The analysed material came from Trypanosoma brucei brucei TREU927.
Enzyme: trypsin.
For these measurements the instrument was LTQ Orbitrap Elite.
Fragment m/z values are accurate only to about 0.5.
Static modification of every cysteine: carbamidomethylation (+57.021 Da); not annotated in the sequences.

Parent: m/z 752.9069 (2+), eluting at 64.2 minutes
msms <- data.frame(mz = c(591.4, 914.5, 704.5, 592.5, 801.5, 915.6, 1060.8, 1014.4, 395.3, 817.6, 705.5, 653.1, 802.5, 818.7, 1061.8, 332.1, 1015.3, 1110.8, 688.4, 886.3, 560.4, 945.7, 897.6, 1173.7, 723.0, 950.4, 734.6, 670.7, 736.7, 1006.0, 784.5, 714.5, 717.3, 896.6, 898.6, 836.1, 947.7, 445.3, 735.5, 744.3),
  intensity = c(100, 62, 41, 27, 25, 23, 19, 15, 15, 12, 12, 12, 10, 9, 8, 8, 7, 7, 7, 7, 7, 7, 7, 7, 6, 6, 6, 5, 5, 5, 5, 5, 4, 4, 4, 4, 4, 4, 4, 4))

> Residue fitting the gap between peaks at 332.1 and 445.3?
The spacing comes out at 113.2. That corresponds to leucine or isoleucine (L/I), residue mass 113.1.

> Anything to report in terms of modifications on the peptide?
No, none.

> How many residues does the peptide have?
The peptide is 13 residues long.

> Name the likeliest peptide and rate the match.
{"AEMIDQIIPVFTK": "99%"}

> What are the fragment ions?
332.1,b3
395.3,y3
445.3,b4
560.4,b5
591.4,y5
592.5,y5 13C
653.1,y11(2+)
688.4,b6
704.5,y6
705.5,y6 13C
784.5,b7-NH3
801.5,b7
802.5,b7 13C
817.6,y7
896.6,b8-H2O
897.6,b8-NH3
898.6,b8-NH3 13C
914.5,b8
915.6,b8 13C
945.7,y8
1060.8,y9
1061.8,y9 13C
1110.8,b10
1173.7,y10

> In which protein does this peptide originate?
RNA editing 3' exouridylylase MP99 (Tb10.70.3850, Q38BP2), residues 447 to 459.

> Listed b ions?
b3, b4, b5, b6, b7, b8 and b10.

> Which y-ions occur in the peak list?
y3, y5, y6, y7, y8, y9, y10 and y11.

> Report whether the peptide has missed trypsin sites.
No.